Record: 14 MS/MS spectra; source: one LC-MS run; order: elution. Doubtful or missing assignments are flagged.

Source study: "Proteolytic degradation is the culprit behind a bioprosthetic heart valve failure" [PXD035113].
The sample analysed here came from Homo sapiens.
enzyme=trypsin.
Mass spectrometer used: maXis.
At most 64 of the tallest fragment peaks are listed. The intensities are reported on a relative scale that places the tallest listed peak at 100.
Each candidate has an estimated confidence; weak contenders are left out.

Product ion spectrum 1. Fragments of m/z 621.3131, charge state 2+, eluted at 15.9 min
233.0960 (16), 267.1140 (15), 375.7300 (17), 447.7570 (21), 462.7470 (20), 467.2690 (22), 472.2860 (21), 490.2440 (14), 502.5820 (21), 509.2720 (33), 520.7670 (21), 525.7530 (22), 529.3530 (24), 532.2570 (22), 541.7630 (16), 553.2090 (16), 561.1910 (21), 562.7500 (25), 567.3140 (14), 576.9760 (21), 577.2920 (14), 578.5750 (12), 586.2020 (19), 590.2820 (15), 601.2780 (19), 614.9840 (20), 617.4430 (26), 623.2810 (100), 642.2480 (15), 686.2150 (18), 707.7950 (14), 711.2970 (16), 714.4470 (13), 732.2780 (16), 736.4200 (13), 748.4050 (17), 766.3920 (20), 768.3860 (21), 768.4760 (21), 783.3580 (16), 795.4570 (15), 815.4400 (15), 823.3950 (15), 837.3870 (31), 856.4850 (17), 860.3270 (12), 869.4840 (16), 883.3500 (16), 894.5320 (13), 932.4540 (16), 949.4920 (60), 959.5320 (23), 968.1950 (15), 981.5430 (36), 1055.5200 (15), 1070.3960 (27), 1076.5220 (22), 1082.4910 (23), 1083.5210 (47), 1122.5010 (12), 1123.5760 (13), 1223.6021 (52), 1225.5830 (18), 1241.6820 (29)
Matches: no peptide assigned
Measured neutral mass: 1240.612 Da

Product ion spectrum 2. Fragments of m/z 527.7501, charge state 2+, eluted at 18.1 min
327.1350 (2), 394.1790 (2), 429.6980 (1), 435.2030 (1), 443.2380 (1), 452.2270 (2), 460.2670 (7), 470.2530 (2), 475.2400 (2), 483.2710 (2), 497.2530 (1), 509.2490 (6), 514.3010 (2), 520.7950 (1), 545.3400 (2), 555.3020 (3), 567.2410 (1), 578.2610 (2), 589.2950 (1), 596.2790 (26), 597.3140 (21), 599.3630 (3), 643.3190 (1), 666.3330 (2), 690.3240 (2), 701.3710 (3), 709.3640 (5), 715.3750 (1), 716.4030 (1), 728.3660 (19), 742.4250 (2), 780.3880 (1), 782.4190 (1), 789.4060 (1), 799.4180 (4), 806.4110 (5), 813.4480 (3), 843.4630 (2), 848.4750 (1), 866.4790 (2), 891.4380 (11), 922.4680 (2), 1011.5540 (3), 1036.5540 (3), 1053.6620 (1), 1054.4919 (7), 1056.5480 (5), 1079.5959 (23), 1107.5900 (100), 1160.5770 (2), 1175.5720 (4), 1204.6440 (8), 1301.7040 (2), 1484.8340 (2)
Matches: {"YYMHWVR": "highly likely, 95%"}
Calculated mass: 1053.4855 Da; Bond coverage: 3 of 6; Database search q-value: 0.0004; Measured neutral mass: 1053.486 Da
Interpreted peaks: 728.3660 = y5, 891.4380 = y6, 1054.4919 = p, 460.2670 = y3, 327.1350 = b2, 443.2380 = y3-NH3

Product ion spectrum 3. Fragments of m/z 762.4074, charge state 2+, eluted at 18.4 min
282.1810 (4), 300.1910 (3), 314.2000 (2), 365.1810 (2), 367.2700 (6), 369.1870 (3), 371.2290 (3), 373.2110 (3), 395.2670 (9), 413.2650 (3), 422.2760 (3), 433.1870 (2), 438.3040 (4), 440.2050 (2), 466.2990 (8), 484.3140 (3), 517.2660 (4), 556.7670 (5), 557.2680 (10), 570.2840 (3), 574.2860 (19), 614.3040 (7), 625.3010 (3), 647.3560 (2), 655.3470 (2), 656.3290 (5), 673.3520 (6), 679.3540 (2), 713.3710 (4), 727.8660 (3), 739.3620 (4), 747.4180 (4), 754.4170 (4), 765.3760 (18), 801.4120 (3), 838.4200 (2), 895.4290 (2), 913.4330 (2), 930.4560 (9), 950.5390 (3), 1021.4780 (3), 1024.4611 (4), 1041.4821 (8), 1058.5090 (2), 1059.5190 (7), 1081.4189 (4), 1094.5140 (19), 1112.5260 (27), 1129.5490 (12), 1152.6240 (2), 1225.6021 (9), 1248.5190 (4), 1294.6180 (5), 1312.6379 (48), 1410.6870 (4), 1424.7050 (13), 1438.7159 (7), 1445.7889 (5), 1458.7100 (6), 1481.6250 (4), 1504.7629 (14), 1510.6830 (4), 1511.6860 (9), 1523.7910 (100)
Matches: {"VLS[-18.0106]LAQEQVGGSPEK": "more likely than not, 80%"}
Measured neutral mass: 1522.800 Da
Interpreted peaks: 1112.5260 = y11-NH3, 574.2860 = y6, 1129.5490 = y11, 930.4560 = y9, 1225.6021 = y12-NH3, 395.2670 = b4, 1041.4821 = y10-NH3, 466.2990 = b5, 367.2700 = a4, 673.3520 = y7, 656.3290 = y13++, 556.7670 = y11-NH3++, 1294.6180 = y13-NH3, 517.2660 = y5, 282.1810 = b3, 801.4120 = y8, 950.5390 = b9, 373.2110 = y3, 1058.5090 = y10, 655.3470 = y7-H2O, 913.4330 = y9-NH3

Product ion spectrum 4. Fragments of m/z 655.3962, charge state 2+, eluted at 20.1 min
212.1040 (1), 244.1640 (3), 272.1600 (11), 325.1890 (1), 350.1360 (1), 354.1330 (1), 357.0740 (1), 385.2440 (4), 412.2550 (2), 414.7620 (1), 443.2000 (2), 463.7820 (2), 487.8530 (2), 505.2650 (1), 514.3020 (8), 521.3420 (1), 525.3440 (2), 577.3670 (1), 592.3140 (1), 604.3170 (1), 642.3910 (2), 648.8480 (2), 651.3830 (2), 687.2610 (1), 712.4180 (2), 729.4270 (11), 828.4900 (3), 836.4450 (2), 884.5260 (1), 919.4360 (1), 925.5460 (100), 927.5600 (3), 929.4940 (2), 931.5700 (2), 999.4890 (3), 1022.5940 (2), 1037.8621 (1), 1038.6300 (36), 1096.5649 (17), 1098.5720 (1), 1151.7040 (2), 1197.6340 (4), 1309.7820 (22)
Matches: {"[+57.0215]-TLLPVSKPEIR": "about even, 60%"}
Measured neutral mass: 1308.778 Da
Interpreted peaks: 925.5460 = y8, 1038.6300 = y9, 1309.7820 = p, 272.1600 = b2, 729.4270 = y6, 514.3020 = y4, 385.2440 = b3, 244.1640 = a2, 828.4900 = y7, 1151.7040 = y10, 412.2550 = internal PVSK, 642.3910 = y5, 1022.5940 = b9

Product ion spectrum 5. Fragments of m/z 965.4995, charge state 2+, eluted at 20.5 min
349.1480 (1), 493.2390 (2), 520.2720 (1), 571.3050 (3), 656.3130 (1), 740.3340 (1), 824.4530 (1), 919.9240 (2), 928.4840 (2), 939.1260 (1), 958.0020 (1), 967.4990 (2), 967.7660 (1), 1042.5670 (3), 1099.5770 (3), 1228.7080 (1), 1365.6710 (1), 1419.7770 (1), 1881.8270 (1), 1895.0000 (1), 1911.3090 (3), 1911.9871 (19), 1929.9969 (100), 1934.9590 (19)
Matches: {"[+57.0215]-EPQVYTLPPSRDELTK": "less likely, 30%", "E[+57.0215]PQVYTLPPSRDELTK": "less likely, 5%"}
Too few site-determining ions to place the modification firmly.
Measured neutral mass: 1928.984 Da
Interpreted peaks (top candidate): 1929.9969 = p, 1042.5670 = y9, 967.4990 = b8-H2O, 928.4840 = y8-NH3, 493.2390 = b4-H2O, 656.3130 = b5-H2O

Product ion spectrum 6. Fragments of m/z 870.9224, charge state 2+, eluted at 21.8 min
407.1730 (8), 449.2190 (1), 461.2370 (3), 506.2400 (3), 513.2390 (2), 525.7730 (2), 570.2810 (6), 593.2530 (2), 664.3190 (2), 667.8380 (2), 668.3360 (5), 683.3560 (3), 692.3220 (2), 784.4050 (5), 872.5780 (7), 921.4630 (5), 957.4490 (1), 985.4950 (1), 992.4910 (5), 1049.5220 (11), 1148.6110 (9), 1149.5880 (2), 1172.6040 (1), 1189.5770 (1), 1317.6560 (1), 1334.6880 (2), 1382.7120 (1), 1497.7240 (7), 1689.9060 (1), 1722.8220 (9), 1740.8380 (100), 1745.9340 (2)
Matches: {"[+26.0157]-GWHWVGAHTLGHNSR": "more likely than not, 70%"}
Measured neutral mass: 1739.830 Da
Interpreted peaks: 1740.8380 = p, 1049.5220 = y10, 1148.6110 = y11, 570.2810 = y5, 921.4630 = y8, 784.4050 = y7, 992.4910 = y9, 683.3560 = y6, 461.2370 = y8++, 667.8380 = y12++, 593.2530 = b4, 692.3220 = b5, 1334.6880 = y12, 957.4490 = b8, 1317.6560 = y12-NH3

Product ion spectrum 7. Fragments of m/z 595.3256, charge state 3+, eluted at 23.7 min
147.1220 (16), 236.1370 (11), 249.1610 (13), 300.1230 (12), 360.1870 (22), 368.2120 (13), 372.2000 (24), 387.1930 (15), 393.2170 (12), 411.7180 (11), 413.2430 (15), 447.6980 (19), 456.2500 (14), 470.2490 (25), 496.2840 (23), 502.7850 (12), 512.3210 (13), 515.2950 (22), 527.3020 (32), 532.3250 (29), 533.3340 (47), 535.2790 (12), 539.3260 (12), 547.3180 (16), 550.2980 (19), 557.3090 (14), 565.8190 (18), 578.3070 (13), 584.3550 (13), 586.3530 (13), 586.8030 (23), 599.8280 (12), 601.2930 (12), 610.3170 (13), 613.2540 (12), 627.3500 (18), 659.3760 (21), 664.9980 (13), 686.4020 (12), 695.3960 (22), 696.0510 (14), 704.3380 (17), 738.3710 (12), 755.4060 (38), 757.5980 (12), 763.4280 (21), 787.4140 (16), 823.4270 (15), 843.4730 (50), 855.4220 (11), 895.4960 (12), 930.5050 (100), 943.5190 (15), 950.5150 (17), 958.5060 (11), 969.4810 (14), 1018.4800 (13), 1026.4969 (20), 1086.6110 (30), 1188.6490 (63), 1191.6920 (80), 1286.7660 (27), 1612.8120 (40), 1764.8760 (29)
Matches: {"NGKPVTTGVSET[-18.0106]VFLPR": "less likely, 25%", "NGKPVTTGVSE[-18.0106]TVFLPR": "less likely, 15%"}
Too few site-determining ions to place the modification firmly.
Measured neutral mass: 1782.955 Da
Interpreted peaks (top candidate): 930.5050 = y8, 843.4730 = y7, 755.4060 = b8, 532.3250 = y4, 496.2840 = b5, 515.2950 = y9++

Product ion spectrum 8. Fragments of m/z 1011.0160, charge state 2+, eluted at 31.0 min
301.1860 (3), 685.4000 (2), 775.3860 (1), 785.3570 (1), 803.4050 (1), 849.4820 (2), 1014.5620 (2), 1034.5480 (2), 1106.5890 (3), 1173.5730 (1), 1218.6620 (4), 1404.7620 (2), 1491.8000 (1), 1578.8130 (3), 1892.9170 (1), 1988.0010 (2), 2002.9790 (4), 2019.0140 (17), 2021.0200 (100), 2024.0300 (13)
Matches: {"AS[-18.0106]QGISNYLAWYQQKPGK": "less likely, 20%", "ASQGIS[-18.0106]NYLAWYQQKPGK": "less likely, 20%"}
Too few site-determining ions to place the modification firmly.
Measured neutral mass: 2020.017 Da
Interpreted peaks (top candidate): 2021.0200 = p, 1218.6620 = y10, 301.1860 = y3, 1034.5480 = y8, 685.4000 = y6, 1173.5730 = b11, 785.3570 = b8-H2O

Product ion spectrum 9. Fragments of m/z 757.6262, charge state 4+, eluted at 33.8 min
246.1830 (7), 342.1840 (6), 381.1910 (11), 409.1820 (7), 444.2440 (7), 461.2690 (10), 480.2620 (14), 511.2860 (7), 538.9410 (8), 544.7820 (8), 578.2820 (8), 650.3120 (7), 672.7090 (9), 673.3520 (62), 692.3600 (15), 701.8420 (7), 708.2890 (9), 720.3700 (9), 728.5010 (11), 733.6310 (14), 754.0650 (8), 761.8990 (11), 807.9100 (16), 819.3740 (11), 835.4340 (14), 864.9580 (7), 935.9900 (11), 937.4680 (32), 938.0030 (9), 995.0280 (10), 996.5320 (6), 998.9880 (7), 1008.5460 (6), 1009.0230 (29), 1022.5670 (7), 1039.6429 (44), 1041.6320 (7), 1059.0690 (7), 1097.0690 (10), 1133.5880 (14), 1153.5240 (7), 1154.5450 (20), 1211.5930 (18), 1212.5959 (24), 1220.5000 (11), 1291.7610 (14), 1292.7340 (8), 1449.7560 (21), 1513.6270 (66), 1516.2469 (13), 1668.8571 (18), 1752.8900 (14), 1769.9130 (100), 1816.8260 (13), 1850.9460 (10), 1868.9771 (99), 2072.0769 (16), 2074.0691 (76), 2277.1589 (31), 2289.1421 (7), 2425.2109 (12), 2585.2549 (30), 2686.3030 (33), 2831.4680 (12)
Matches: {"MPITYDN[+0.9840]GFLFIHTDKPVYTPDQSVK": "about even, 60%"}
Measured neutral mass: 3026.476 Da
Interpreted peaks: 673.3520 = y6, 2686.3030 = y23, 937.4680 = y8, 2585.2549 = y22, 1211.5930 = y21++, 807.9100 = y14++, 1133.5880 = y10, 461.2690 = y4, 538.9410 = y14+++, 246.1830 = y2, 1059.0690 = y18-H2O++, 444.2440 = y4-NH3, 1153.5240 = b10, 2289.1421 = y20-H2O, 342.1840 = b3

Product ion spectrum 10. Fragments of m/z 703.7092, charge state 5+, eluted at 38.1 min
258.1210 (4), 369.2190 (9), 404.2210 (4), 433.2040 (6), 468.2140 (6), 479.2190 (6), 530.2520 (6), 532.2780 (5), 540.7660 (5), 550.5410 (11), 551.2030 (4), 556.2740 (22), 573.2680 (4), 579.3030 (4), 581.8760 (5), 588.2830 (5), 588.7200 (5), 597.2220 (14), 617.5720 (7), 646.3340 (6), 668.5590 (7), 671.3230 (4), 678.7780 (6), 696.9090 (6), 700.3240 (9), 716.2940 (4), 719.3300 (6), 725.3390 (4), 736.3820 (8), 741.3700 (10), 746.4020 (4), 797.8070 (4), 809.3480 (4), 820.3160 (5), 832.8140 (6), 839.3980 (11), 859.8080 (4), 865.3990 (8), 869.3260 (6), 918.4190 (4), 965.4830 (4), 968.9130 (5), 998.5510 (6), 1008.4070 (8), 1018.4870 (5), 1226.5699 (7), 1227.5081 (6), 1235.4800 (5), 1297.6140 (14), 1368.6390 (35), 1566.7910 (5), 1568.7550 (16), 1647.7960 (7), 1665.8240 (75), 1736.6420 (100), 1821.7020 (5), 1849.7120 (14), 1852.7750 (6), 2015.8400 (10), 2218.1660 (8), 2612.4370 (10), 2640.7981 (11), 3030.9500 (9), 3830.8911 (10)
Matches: {"SHC[+57.0215]IAEVENDEMPADLPSLAADFVESKDVC[+57.0215]K with a calcium ion in place of two protons (+37.947 Da); the site is not settled": "about even, 40%"}
Measured neutral mass: 3513.510 Da
Interpreted peaks: 1736.6420 = b15, 1665.8240 = y15, 1368.6390 = y12, 556.2740 = y9++, 1568.7550 = y14, 1297.6140 = y11, 597.2220 = b10++, 1849.7120 = b16, 741.3700 = y13++, 1008.4070 = b18-H2O++, 865.3990 = y7, 1226.5699 = y10, 1647.7960 = y15-H2O, 719.3300 = y6-NH3, 433.2040 = y7++, 1821.7020 = a16, 859.8080 = b15-H2O++

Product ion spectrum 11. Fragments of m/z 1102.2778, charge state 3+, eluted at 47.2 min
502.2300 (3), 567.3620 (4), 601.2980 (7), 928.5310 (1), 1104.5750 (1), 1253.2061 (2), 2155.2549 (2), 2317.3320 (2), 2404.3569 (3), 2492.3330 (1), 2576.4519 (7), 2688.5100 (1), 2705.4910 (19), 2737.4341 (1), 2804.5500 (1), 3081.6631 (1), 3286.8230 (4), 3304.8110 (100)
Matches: unassigned
Measured neutral mass: 3303.812 Da

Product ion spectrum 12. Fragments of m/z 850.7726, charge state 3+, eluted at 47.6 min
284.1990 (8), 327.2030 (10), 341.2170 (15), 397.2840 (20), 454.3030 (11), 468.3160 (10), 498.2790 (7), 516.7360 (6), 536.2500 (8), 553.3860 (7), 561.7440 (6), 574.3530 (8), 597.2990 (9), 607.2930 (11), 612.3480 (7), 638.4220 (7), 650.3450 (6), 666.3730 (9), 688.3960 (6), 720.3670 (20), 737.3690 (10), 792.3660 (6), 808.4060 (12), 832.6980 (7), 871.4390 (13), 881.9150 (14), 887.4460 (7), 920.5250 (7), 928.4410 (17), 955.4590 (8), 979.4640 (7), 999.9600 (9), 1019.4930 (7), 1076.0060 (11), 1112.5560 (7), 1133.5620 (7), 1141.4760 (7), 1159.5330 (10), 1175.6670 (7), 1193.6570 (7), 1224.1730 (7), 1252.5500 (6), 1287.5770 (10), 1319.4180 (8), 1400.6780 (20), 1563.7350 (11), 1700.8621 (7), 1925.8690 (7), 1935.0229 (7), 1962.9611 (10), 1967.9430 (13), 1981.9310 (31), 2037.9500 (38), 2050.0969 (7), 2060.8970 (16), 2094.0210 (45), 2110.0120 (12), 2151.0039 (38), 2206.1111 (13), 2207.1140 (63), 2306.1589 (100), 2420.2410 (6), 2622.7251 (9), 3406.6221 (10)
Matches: {"DGKVLYTIRMTIDAGC[+57.0215]SLHMLR": "less likely, 35%"}
Measured neutral mass: 2549.296 Da
Interpreted peaks: 1159.5330 = y10, 955.4590 = y8-H2O, 1019.4930 = y17++, 887.4460 = y15++

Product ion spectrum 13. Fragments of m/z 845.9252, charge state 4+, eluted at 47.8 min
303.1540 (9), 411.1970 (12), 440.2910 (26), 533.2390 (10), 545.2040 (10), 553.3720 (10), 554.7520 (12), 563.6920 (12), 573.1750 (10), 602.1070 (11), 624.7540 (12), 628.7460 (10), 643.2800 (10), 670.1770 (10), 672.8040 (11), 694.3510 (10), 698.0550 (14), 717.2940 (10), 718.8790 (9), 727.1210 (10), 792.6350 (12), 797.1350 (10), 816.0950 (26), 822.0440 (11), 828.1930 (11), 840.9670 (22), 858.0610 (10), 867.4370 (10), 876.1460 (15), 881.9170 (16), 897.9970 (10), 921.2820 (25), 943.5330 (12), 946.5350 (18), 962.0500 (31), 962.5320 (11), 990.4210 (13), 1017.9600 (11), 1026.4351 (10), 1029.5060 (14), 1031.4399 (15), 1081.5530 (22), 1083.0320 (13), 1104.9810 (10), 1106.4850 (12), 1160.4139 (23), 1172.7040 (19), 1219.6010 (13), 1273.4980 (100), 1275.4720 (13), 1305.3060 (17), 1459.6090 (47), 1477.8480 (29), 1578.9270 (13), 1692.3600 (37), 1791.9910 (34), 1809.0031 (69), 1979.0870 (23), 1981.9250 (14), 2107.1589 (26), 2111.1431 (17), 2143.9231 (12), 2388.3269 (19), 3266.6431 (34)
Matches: {"NPSDPM[+15.9949]PQAPALWIETTAYALLHLLLHEGK, carrying a calcium ion in place of two protons (+37.947 Da) at an undetermined site": "less likely, 20%", "NP[+15.9949]SDPMPQAPALWIETTAYALLHLLLHEGK and a calcium ion in place of two protons (+37.947 Da), position not fixed by the fragments": "less likely, 5%", "NPSDPMPQAP[+15.9949]ALWIETTAYALLHLLLHEGK + a calcium ion in place of two protons (+37.947 Da) (site open)": "less likely, 5%", "NPSDP[+15.9949]MPQAPALWIETTAYALLHLLLHEGK + a calcium ion in place of two protons (+37.947 Da) (site open)": "less likely, 5%"}
Too few site-determining ions to place the modification firmly.
Measured neutral mass: 3379.672 Da
Interpreted peaks (top candidate): 1273.4980 = b12, 1809.0031 = y16, 1459.6090 = b13, 3266.6431 = y29, 1791.9910 = y16-NH3, 1477.8480 = y13, 1160.4139 = b11, 1172.7040 = y10, 946.5350 = y8, 1578.9270 = y14

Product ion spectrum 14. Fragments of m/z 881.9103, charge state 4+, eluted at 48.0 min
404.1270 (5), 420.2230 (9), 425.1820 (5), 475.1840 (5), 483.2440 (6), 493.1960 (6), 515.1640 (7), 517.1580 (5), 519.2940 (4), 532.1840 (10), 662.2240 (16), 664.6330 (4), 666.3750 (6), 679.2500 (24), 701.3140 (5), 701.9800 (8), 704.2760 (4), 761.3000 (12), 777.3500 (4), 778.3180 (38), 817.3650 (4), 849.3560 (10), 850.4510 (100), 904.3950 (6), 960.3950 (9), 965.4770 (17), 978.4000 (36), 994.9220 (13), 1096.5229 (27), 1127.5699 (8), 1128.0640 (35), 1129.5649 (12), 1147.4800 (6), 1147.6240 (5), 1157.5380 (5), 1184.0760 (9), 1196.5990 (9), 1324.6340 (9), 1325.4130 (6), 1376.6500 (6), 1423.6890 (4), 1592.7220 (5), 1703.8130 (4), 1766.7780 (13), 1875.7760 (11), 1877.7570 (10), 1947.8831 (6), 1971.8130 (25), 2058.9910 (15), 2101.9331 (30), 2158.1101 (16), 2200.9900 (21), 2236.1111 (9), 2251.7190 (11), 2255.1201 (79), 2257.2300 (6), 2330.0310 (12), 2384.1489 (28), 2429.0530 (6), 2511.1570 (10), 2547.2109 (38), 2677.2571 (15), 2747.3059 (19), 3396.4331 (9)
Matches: {"QC[+57.0215]DQFVAEYEP[+15.9949]VLIEILVEVMDPSFVC[+57.0215]LK with a calcium ion in place of two protons (+37.947 Da); the site is not settled": "about even, 50%", "QC[+57.0215]DQFVAEYEPVLIEILVEVM[+15.9949]DPSFVC[+57.0215]LK plus a calcium ion in place of two protons (+37.947 Da), site not determined": "about even, 40%"}
Too few site-determining ions to place the modification firmly.
Taxon: Homo sapiens; Measured neutral mass: 3523.612 Da
Interpreted peaks (top candidate): 850.4510 = y7, 2255.1201 = y19, 2547.2109 = y21, 778.3180 = b6, 978.4000 = b8, 1128.0640 = y19++, 2384.1489 = y20, 1096.5229 = y9, 679.2500 = b5, 2747.3059 = y23, 965.4770 = y8, 662.2240 = b5-NH3, 2330.0310 = b19, 761.3000 = b6-NH3, 532.1840 = b4, 849.3560 = b7, 1184.0760 = y20-NH3++, 420.2230 = y3, 960.3950 = b8-H2O, 515.1640 = b4-NH3, 483.2440 = y8++, 666.3750 = y5, 493.1960 = internal AEYE, 404.1270 = b3, 519.2940 = y4, 1423.6890 = y24++